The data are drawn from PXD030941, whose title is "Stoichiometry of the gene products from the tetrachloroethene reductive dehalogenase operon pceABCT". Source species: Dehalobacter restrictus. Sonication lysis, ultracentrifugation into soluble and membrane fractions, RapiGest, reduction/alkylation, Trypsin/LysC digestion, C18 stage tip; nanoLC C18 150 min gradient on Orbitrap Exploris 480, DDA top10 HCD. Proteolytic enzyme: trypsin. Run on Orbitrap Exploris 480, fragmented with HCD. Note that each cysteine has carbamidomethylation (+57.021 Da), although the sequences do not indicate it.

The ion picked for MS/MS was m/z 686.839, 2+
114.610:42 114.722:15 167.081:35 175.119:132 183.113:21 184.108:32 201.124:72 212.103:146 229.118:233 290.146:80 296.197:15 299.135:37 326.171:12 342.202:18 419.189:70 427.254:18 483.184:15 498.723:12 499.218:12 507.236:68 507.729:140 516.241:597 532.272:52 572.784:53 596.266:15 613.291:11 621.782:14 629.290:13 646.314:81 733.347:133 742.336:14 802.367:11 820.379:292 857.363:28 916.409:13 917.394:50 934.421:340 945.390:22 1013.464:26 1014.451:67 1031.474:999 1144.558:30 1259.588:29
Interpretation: LDIPNSSNLEDR, probability 99%
Modifications: none
Monoisotopic mass: 1371.6630 Da
Share of listed intensity explained: 94%
From protein: 2-hydroxyacyl-CoA dehydratase (GQ588_12615, A0A857DJ96)
Residues: 122-133
Specificity: one end was not made by the enzyme
Annotated peaks:
175.119	y1
290.146	y2
419.189	y3
532.272	y4
646.314	y5
733.347	y6
820.379	y7
934.421	y8
1031.474	y9
516.241	y9²⁺
1144.558	y10
572.784	y10²⁺
1259.588	y11
229.118	b2
342.202	b3
629.290	y5-NH3
802.367	y7-H2O
916.409	y8-H2O
917.394	y8-NH3
1013.464	y9-H2O
1014.451	y9-NH3
507.236	y9-H2O²⁺
507.729	y9-NH3²⁺
621.782	y11-NH3²⁺
201.124	a2
184.108	internal PN-CO
212.103	internal PN
299.135	internal PNS
326.171	internal DIP
613.291	internal PNSSNL